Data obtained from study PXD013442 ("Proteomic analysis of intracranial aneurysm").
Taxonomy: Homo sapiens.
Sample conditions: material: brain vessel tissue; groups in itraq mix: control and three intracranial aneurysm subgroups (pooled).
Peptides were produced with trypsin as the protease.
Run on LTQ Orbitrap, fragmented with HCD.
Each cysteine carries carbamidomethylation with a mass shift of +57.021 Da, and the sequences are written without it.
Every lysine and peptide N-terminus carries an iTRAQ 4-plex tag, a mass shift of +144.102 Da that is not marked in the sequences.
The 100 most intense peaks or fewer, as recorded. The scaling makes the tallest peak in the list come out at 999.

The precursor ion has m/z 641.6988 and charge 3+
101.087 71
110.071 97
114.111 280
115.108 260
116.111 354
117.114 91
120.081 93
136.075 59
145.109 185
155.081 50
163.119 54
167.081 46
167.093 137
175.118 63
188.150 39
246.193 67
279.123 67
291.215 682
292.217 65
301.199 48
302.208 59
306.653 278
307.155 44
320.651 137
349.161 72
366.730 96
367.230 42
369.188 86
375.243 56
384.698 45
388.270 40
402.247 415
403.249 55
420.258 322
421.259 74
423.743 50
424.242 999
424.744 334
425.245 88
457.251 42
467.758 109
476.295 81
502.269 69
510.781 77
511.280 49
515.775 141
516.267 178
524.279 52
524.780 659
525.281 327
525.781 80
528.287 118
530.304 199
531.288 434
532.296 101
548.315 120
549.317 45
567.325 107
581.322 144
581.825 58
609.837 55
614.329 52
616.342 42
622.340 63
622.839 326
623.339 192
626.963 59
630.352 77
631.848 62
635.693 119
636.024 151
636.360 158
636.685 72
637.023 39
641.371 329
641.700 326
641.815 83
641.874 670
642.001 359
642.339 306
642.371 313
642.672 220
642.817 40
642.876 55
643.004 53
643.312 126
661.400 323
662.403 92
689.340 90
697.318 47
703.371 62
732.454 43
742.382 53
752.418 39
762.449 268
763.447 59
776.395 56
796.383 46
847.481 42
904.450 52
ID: SVKEDSNLTLQEK (very strong, 99%)
Molecular formula: C74[13C]9H143N20[15N]3O28 | Precursor mass error: +3.1 ppm | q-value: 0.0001 | Measured neutral mass: 1922.075 Da
Peak identities: 114.111 -> reporter; 115.108 -> reporter; 116.111 -> reporter; 117.114 -> reporter; 145.109 -> cleaved tag; 291.215 -> y1; 292.217 -> y1 13C; 302.208 -> b3++; 366.730 -> b4++; 367.230 -> b4++ 13C; 402.247 -> y2-H2O; 403.249 -> y2-H2O 13C; 420.258 -> y2; 421.259 -> y2 13C; 424.242 -> b5++; 424.744 -> b5++ 13C; 425.245 -> b5++ 13C2; 467.758 -> b6++; 515.775 -> b7-H2O++; 516.267 -> b7-NH3++; 524.780 -> b7++; 525.281 -> b7++ 13C; 525.781 -> b7++ 13C2; 530.304 -> y3-H2O; 531.288 -> y3-NH3; 532.296 -> y3-NH3 13C; 548.315 -> y3; 549.317 -> y3 13C; 581.322 -> b8++; 581.825 -> b8++ 13C; 616.342 -> int(VKED); 622.839 -> b9-H2O++; 623.339 -> b9-H2O++ 13C; 631.848 -> b9++; 635.693 -> parent-H2O+++; 636.024 -> parent-NH3+++; 636.360 -> parent-NH3+++ 13C; 641.700 -> parent+++; 661.400 -> y4; 662.403 -> y4 13C; 732.454 -> b4; 752.418 -> b11++; 762.449 -> y5; 763.447 -> y5 13C; 847.481 -> b5